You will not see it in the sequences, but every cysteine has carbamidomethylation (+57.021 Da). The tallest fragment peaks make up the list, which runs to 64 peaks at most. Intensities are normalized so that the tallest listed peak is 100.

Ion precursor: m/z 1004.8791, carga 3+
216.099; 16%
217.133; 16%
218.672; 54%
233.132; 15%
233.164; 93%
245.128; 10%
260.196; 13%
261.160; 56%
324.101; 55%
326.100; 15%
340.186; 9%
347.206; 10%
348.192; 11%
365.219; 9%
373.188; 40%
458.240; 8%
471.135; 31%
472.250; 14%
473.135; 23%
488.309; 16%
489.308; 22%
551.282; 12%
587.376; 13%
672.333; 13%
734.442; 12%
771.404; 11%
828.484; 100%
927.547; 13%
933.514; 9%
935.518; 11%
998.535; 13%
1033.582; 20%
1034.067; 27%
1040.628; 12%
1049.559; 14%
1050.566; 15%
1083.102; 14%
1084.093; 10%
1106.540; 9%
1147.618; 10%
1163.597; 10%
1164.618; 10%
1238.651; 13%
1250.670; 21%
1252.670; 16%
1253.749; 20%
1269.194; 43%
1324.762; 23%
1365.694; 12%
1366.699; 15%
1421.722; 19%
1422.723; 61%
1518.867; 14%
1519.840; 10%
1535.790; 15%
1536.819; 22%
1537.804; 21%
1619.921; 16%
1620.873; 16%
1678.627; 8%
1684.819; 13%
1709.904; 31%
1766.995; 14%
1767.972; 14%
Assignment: FLSQPFQVAEVFTGHAGK[Formyl]LVPLEQTIK
Match confidence: probable
Modified residues: formylation on K18; Intensity explained: 42%; Backbone bonds with an ion: 16 of 26; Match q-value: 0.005; Neutral mass: 3011.615 Da
Assignments: 233.164 a2, 260.196 y2, 261.160 b2, 340.186 internal-PLE, 348.192 b3, 373.188 internal-QPF, 458.240 b4-H2O, 489.308 y4, 672.333 internal-PFQVAE, 828.484 y7, 927.547 y8, 933.514 y17++, 1033.582 y19++, 1040.628 y9, 1083.102 y20++, 1253.749 y11, 1269.194 y23++, 1324.762 y12, 1518.867 y14, 1619.921 y15, 1766.995 y16

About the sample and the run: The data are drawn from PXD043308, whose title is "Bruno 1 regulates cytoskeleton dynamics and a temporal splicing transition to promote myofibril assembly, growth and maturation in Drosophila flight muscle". The sample is from Drosophila melanogaster. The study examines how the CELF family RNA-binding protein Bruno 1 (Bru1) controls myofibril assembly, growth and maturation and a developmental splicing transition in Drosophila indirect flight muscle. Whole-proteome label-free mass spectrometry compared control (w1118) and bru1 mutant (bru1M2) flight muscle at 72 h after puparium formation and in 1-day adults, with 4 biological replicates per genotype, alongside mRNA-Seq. Conditions of this sample: material: flight muscle. The digesting enzyme was trypsin. MS/MS on Q Exactive HF, fragmentation by HCD.